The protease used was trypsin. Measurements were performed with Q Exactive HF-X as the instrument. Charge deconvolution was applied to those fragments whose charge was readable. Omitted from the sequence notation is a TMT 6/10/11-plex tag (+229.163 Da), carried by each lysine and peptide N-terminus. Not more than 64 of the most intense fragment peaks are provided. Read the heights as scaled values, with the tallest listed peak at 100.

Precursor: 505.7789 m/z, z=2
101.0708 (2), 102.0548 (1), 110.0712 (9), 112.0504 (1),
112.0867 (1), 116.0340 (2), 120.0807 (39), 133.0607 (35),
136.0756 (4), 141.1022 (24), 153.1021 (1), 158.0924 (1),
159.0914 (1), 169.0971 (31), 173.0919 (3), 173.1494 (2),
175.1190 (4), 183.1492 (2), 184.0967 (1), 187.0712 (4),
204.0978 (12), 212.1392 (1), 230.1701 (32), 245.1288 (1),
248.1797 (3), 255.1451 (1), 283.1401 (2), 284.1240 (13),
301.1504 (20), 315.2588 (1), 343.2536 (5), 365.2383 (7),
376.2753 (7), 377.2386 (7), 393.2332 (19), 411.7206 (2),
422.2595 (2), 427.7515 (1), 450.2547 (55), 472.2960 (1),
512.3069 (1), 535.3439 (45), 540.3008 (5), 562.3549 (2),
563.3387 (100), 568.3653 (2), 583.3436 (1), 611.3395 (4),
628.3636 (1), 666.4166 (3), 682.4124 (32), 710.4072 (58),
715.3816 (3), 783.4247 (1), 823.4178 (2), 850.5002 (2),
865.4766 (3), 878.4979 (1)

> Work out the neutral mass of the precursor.
Multiplying (m/z − 1.00728) by 2 gives a neutral mass of 1009.543 Da.

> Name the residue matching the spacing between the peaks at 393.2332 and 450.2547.
The two peaks differ by 57.0215; this matches glycine (G), residue mass 57.0215.

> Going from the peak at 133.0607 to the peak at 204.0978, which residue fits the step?
Difference 71.0371, in line with alanine (A) (residue mass 71.0371).

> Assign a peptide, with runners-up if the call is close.
1. YGLFPAN: 99%

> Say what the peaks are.
116.03 is y1-NH3+; 120.08 is F immonium; 133.06 is y1+; 136.08 is Y immonium; 141.10 is int PA-CO; 169.10 is int PA; 187.07 is y2-NH3+; 204.10 is y2+; 230.17 is tag ion; 245.13 is int FP; 283.14 is y3-H2O+; 284.12 is y3-NH3+; 301.15 is y3+; 365.24 is a1+; 393.23 is b1+; 422.26 is a2+; 450.25 is b2+; 535.34 is a3+; 563.34 is b3+; 682.41 is a4+; 710.41 is b4+; 850.50 is a6+; 878.50 is b6+

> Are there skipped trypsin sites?
No site was missed.

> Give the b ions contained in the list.
b1, b2, b3, b4 and b6.